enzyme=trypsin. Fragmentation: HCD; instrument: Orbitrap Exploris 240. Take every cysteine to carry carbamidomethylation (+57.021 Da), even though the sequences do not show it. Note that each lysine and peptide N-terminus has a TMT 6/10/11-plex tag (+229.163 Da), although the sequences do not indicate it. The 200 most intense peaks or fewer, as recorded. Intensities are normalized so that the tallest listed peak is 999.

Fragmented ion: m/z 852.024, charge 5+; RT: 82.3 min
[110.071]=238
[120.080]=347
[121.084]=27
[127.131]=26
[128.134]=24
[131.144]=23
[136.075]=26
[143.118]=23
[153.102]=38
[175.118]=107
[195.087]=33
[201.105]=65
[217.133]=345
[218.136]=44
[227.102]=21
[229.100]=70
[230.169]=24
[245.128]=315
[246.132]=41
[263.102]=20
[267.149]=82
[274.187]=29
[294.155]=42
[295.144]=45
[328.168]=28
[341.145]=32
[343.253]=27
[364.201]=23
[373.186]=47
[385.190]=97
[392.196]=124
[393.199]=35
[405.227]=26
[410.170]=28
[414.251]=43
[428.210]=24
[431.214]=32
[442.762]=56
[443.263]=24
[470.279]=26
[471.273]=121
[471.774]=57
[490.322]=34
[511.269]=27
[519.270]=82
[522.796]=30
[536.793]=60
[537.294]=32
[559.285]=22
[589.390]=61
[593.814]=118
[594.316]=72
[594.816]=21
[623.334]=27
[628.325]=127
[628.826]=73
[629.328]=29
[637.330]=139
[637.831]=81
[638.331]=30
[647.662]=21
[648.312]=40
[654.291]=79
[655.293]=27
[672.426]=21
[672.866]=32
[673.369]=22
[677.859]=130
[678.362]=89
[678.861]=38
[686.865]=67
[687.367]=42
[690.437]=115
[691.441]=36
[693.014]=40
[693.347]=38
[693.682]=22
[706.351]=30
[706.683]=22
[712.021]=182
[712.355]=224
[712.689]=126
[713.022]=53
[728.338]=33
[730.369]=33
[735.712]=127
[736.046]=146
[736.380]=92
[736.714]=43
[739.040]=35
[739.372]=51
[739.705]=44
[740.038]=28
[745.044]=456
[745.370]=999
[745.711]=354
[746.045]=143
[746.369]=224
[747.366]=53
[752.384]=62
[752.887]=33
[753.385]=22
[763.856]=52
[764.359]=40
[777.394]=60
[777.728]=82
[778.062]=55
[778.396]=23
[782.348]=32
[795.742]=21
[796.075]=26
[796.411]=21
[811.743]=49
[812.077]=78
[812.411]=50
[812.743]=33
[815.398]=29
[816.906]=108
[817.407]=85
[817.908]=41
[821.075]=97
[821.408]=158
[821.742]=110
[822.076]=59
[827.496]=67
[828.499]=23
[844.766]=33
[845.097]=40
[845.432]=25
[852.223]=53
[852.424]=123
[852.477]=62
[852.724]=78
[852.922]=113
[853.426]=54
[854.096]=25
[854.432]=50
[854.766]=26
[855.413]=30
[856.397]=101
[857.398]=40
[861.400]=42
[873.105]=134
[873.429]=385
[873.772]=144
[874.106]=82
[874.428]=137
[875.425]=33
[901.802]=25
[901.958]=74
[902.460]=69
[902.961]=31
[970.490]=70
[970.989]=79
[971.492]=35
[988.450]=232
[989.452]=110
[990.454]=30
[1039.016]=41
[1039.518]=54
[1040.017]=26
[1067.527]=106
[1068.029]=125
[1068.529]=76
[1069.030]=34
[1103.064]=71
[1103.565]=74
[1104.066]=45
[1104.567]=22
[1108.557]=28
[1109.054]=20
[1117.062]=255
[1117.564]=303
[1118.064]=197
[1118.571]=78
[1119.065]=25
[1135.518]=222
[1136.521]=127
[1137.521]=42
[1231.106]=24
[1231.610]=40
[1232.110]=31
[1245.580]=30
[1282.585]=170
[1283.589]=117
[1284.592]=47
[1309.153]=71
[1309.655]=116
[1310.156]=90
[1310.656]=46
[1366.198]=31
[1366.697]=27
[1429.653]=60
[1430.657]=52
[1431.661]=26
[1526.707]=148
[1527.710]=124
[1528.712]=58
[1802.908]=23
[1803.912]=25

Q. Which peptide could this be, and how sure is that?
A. LFVTHGGMNSVMEAVHHGVPMVGIPFFFDQPENMVR
Match confidence: confident

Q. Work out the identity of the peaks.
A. y1 (175.118), y2 (274.187), y3 (405.227), y4 (519.270), y5 (648.312), y6 (745.370), y6++ (373.186), y7 (873.429), y8 (988.450), y9 (1135.518), y10 (1282.585), y11 (1429.653), y12 (1526.707), y12++ (763.856), b1 (343.253), b2 (490.322), b3 (589.390), b4 (690.437), b5 (827.496), b5++ (414.251), b6++ (442.762), b7++ (471.273), b8++ (536.793), b9++ (593.814), b10++ (637.330), b11++ (686.865), b12++ (752.384), b13++ (816.906), b15 (1802.908), b15++ (901.958), b16++ (970.490), b17++ (1039.016), b17+++ (693.014), b18++ (1067.527), b18+++ (712.021), b19++ (1117.062), b19+++ (745.044), b20+++ (777.394), b21++ (1231.106), b21+++ (821.075), b22+++ (854.096), b23++ (1309.153), b23+++ (873.105), y6-NH3 (728.338), y7-H2O (855.413), y7-NH3 (856.397), y7-H2O++ (428.210), b4-H2O (672.426), b10-H2O++ (628.325), b11-H2O++ (677.859), b19-NH3++ (1108.557), internal-HG (195.087), internal-PM-CO (201.105), internal-PF-CO (217.133), internal-PE (227.102), internal-PM (229.100), internal-PF (245.128), internal-FD (263.102), internal-FF-CO (267.149), internal-HGV (294.155), internal-FF (295.144), internal-VPM (328.168), internal-DQP (341.145), internal-GVPM (385.190), internal-PFF (392.196), internal-FFD (410.170), internal-VHHG (431.214), internal-PFFFD (654.291), internal-PFFFDQ (782.348), immonium H (110.071), immonium F (120.080), cleaved tag (230.169), tag reporter (127.131), tag reporter (128.134), tag reporter (131.144), immonium F isotope (121.084), internal-PF-CO isotope (218.136), internal-PF isotope (246.132), internal-PFF isotope (393.199), b6++ isotope (443.263), b7++ isotope (471.774), b8++ isotope (537.294), b9++ isotope (594.316), b9++ 2nd isotope (594.816), b10-H2O++ isotope (628.826), b10-H2O++ 2nd isotope (629.328), b10++ isotope (637.831), b10++ 2nd isotope (638.331), internal-PFFFD isotope (655.293), b11-H2O++ isotope (678.362), b11-H2O++ 2nd isotope (678.861), b11++ isotope (687.367), b4 isotope (691.441), b17+++ isotope (693.347), b17+++ 2nd isotope (693.682), b18+++ isotope (712.355), b18+++ 2nd isotope (712.689), b18+++ 3rd isotope (713.022), y6 isotope (746.369), y6 2nd isotope (747.366), b12++ isotope (752.887), b12++ 2nd isotope (753.385), y12++ isotope (764.359), b20+++ isotope (777.728), b20+++ 2nd isotope (778.062), b20+++ 3rd isotope (778.396), b13++ isotope (817.407), b13++ 2nd isotope (817.908), b21+++ isotope (821.408), b21+++ 2nd isotope (821.742), b21+++ 3rd isotope (822.076), b5 isotope (828.499), b22+++ isotope (854.432), b22+++ 2nd isotope (854.766), y7-NH3 isotope (857.398), y7 isotope (874.428), y7 2nd isotope (875.425), b15++ isotope (902.460), b15++ 2nd isotope (902.961), b16++ isotope (970.989), b16++ 2nd isotope (971.492), y8 isotope (989.452), y8 2nd isotope (990.454), b17++ isotope (1039.518), b17++ 2nd isotope (1040.017), b18++ isotope (1068.029), b18++ 2nd isotope (1068.529), b18++ 3rd isotope (1069.030), b19-NH3++ isotope (1109.054), b19++ isotope (1117.564), b19++ 2nd isotope (1118.064), b19++ 3rd isotope (1118.571), y9 isotope (1136.521), y9 2nd isotope (1137.521), b21++ isotope (1231.610), b21++ 2nd isotope (1232.110), y10 isotope (1283.589), y10 2nd isotope (1284.592), b23++ isotope (1309.655), b23++ 2nd isotope (1310.156), b23++ 3rd isotope (1310.656), y11 isotope (1430.657), y11 2nd isotope (1431.661), y12 isotope (1527.710), y12 2nd isotope (1528.712), b15 isotope (1803.912)